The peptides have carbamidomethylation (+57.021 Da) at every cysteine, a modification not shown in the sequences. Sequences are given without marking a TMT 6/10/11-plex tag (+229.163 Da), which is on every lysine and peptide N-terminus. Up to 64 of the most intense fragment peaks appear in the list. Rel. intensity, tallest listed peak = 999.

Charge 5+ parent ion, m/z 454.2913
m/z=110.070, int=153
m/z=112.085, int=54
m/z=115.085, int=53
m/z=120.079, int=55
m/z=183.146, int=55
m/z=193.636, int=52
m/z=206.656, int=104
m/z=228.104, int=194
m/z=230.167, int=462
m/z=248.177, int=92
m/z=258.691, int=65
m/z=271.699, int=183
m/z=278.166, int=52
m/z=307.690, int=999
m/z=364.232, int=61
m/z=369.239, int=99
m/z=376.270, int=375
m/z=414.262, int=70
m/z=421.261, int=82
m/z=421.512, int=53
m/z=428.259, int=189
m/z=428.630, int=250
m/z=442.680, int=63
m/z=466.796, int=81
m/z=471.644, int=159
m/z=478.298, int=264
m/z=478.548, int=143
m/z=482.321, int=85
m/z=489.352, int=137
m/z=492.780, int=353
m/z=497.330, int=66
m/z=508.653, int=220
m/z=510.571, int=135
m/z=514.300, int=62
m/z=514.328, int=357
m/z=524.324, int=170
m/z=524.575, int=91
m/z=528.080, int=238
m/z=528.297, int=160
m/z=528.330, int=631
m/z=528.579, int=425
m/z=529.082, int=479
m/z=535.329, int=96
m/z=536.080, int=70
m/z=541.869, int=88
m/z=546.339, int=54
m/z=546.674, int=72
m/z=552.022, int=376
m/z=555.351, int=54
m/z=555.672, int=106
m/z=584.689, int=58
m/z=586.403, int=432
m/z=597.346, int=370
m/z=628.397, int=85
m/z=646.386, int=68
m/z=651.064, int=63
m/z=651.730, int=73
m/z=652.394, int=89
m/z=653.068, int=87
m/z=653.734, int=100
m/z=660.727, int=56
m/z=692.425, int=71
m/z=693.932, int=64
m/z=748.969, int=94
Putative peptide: RLDIQEALKRPIK
Confidence: 99%
Modified residues: only the fixed ones; Theoretical neutral mass: 2266.4458 Da; Explained intensity: 46%; Backbone bonds with an ion: 9 of 12; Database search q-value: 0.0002; Species: Mus musculus; Precursor neutral mass: 2266.420 Da; Order taken from the database: L2-D3, L8-R10
Peak assignments: b3++ (307.69); whole tag (230.17); y3 (586.40); y10+++ (552.02); y1 (376.27); b3-NH3 (597.35); y9+++ (514.33); b6++ (492.78); y7+++ (428.63); b5++ (428.26); b7++ (528.30); y8+++ (471.64); y2 (489.35); y5-NH3++ (541.87); b2-NH3 (482.32); b4++ (364.23); immonium R-NH3 (112.09); b1++ (193.64)

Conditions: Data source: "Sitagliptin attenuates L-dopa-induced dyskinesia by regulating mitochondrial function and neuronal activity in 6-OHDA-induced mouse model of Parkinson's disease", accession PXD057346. Organism of origin: Mus musculus. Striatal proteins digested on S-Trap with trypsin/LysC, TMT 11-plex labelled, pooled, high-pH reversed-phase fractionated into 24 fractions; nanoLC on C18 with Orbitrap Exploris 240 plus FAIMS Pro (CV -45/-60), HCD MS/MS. Digestion of the proteins employed trypsin. Run on Orbitrap Exploris 240, fragmented with HCD.